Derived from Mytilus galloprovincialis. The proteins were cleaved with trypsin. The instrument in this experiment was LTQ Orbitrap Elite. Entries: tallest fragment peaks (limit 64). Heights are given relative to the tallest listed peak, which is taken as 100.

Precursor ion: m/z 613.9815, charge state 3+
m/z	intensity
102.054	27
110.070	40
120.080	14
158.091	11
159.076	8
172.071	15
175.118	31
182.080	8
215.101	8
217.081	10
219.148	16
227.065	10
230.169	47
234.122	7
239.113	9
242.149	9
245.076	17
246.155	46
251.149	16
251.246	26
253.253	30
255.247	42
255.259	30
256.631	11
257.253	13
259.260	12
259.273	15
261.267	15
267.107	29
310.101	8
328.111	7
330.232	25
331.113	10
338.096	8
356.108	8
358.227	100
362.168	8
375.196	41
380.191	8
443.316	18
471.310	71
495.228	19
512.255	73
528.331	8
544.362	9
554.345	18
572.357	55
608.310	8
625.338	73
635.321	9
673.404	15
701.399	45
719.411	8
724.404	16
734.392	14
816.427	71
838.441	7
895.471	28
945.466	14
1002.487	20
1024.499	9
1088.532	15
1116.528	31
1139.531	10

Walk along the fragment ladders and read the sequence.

The uncharged mass of the precursor at m/z 613.9815 (3+) is 1838.923 Da.

y ions: C-terminus first, starting mass water plus a proton (19.018):
y1 175.118: +156.100 = R
y2 246.155: +71.037 = A
y3 375.196: +129.041 = E
y4 512.255: +137.059 = H
y5 625.338: +113.083 = L/I
y6 724.404: +99.066 = V
y7 838.441: +114.037 = N
y8 895.471: +57.030 = G
y10 1139.531: +244.060 = a mass that would fit D + E
Taking the last y ion from MH+ leaves 700.40 = residues not identified by this step

b ions in order from the N-terminus, measured from a proton (1.007):
b1 358.227: +357.220 = Q with the terminal +229.16
b2 471.310: +113.083 = L/I
b3 572.357: +101.047 = T
b4 701.399: +129.042 = E
b5 816.427: +115.028 = a gap consistent with D
b6 945.466: +129.039 = E
b7 1002.487: +57.021 = G
b8 1116.528: +114.041 = N

The steps fix (+229.16)-QLTE[gap 115.028]EGNVLHEAR, where a mass stands for residues that they leave open. Mass does not tell L from I, so L stands for either.

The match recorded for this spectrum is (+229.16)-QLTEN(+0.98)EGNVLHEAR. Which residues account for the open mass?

115.028 = N(+0.98) (calculated 115.027)
Calculated mass 1838.933 Da; observed 1838.923 Da.

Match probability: 99%
Peak labels: 102.054 is imm. E | 110.070 is imm. H | 158.091 is y1-NH3 | 172.071 is int GN | 175.118 is y1 | 217.081 is int EN(+0.98)-CO | 227.065 is int EN(+0.98)-H2O | 230.169 is cleaved tag | 239.113 is int HE-CO | 245.076 is int EN(+0.98) | 246.155 is y2 | 251.149 is int LH | 256.631 is y4²⁺ | 267.107 is int HE | 330.232 is a1 | 358.227 is b1 | 375.196 is y3 | 380.191 is int LHE | 443.316 is a2 | 471.310 is b2 | 495.228 is y4-NH3 | 512.255 is y4 | 544.362 is a3 | 554.345 is b3-H2O | 572.357 is b3 | 608.310 is prec-NH3³⁺ | 625.338 is y5 | 673.404 is a4 | 701.399 is b4 | 724.404 is y6 | 816.427 is b5 | 838.441 is y7 | 895.471 is y8 | 945.466 is b6 | 1002.487 is b7 | 1088.532 is a8 | 1116.528 is b8 | 1139.531 is y10